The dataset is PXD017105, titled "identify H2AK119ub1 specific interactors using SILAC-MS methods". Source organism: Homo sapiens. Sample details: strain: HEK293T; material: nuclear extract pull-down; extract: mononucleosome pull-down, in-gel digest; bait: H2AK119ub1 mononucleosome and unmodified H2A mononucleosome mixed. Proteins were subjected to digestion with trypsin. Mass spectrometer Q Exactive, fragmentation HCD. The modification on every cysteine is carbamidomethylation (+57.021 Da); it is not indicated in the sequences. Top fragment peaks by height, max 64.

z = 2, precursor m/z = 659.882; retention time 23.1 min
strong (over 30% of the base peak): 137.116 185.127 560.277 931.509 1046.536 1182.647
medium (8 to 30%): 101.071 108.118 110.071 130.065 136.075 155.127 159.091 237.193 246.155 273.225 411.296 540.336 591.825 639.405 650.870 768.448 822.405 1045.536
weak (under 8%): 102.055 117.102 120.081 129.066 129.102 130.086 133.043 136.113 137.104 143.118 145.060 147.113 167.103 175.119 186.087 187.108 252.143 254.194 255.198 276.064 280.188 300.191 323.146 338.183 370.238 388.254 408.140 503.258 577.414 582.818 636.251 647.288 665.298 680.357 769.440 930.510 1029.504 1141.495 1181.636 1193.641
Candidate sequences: {"K(+8.01)K(+8.01)DYEVELLR(+10.01)": "99%"}
Modified residues: a heavy SILAC label on K1, a heavy SILAC label on K2 and a heavy SILAC label on R10 | Intensity explained: 49% | Backbone bonds with an ion: 8 of 9
Assigned peaks: 1046.536 = y8; 931.509 = y7; 185.127 = y1; 1182.647 = y9; 639.405 = y5; 136.075 = immonium Y; 768.448 = y6; 591.825 = y9^2+; 411.296 = y3; 273.225 = b2; 650.870 = parent-H2O^2+; 540.336 = y4; 388.254 = b3; 582.818 = y9-H2O^2+; 408.140 = internal DYE; 370.238 = b3-H2O; 102.055 = immonium E; 252.143 = internal K(+8.01)D; 1029.504 = y8-NH3; 680.357 = b5